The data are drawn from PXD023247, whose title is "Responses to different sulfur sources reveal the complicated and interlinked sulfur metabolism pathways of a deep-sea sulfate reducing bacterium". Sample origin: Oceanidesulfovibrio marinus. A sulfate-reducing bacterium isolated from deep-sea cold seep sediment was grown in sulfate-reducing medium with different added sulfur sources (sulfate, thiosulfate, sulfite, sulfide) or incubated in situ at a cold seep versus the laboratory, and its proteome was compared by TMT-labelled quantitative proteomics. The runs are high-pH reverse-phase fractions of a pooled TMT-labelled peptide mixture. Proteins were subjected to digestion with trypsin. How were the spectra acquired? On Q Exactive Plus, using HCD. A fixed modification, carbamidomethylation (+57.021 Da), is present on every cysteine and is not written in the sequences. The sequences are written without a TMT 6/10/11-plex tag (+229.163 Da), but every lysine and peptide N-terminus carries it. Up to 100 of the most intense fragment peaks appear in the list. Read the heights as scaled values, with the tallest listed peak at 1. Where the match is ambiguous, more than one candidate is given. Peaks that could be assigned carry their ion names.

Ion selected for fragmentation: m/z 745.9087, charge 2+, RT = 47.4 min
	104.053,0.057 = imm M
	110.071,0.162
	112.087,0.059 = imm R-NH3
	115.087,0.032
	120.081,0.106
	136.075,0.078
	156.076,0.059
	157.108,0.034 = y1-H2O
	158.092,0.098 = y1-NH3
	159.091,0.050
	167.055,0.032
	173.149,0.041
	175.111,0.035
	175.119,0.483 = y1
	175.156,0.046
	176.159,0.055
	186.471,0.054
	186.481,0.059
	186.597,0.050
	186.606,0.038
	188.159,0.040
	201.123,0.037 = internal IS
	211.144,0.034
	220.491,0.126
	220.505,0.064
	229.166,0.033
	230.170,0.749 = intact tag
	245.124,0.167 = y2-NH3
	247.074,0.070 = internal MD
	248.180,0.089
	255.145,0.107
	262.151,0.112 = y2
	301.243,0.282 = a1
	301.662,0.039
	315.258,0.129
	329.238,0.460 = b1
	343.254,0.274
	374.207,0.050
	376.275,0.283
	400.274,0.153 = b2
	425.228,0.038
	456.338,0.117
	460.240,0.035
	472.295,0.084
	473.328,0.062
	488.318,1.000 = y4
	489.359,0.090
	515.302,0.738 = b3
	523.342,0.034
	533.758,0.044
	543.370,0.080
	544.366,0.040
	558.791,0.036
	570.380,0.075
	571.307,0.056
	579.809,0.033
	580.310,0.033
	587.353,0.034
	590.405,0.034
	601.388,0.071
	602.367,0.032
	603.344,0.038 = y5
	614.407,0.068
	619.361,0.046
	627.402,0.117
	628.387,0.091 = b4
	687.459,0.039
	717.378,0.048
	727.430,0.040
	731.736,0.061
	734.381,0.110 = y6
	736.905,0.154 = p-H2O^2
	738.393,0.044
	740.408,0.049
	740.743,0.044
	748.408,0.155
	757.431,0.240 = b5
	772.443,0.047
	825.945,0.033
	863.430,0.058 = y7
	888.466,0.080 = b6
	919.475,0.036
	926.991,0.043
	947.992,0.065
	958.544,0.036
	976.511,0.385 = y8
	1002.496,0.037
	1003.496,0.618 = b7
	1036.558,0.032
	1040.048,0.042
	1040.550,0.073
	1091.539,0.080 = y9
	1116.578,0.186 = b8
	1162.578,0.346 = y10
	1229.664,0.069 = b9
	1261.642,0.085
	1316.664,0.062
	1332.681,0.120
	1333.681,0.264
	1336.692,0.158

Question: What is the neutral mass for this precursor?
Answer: Taking the proton mass 1.00728 off the m/z and then multiplying by 2 gives 1489.803 Da.

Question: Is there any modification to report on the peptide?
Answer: None to report.

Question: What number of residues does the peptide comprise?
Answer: It contains 11 residues.

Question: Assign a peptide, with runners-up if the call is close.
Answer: VADLEMDLISR
Conf.: 0.99

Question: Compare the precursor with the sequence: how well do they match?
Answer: That is an error of +1.0 ppm, since the calculated m/z is 745.9079.